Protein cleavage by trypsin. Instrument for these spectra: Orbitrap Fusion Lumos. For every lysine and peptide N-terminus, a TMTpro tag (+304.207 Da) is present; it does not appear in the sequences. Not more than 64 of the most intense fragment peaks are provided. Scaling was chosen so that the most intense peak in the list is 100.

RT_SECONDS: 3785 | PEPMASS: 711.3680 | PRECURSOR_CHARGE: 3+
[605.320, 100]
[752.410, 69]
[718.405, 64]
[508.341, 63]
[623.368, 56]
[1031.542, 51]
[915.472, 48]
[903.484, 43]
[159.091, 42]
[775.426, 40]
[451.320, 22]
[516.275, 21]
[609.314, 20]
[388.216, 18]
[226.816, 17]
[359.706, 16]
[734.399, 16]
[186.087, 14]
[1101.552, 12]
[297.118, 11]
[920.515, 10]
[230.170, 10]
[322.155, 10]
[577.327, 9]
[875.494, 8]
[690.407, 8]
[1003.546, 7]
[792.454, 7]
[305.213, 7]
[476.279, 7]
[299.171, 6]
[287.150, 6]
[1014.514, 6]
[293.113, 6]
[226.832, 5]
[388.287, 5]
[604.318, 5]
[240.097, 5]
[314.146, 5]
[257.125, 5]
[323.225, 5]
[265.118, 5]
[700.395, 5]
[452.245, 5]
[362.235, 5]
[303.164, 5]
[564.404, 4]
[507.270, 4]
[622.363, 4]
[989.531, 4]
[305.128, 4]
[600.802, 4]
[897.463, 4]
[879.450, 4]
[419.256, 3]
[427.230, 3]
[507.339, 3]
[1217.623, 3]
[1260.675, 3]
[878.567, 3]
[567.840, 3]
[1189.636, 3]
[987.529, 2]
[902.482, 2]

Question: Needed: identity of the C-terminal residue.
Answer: It is lysine (K).

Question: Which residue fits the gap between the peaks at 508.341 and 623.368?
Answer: The separation is 115.027, consistent with aspartate (D) at residue mass 115.027.

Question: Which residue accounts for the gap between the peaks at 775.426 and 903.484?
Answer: Taking the difference yields 128.058, in agreement with glutamine (Q), residue mass 128.059.

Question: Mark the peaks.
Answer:
451.320 y1 +K
508.341 y2 +G
623.368 y3 +D
752.410 y4 +E
915.472 y5 +Y
1101.552 y6 +W
362.235 b1 +G
419.256 b2 +G
476.279 b3 +G
605.320 b4 +E
718.405 b5 +L
775.426 b6 +G
903.484 b7 +Q
1031.542 b8 +Q
1217.623 b9 +W
734.399 y4-H2O
897.463 y5-H2O
700.395 b5-H2O
1014.514 b8-NH3
577.327 a4
690.407 a5
875.494 a7
1003.546 a8
186.087 GQ internal
257.125 QQ internal
265.118 YE-CO internal
293.113 YE internal
299.171 LGQ internal
314.146 GQQ internal
427.230 LGQQ internal
159.091 Imm-W
305.213 intact tag

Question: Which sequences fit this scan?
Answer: GGGELGQQWYEDGK 99%

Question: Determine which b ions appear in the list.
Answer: b1, b2, b3, b4, b5, b6, b7, b8 and b9.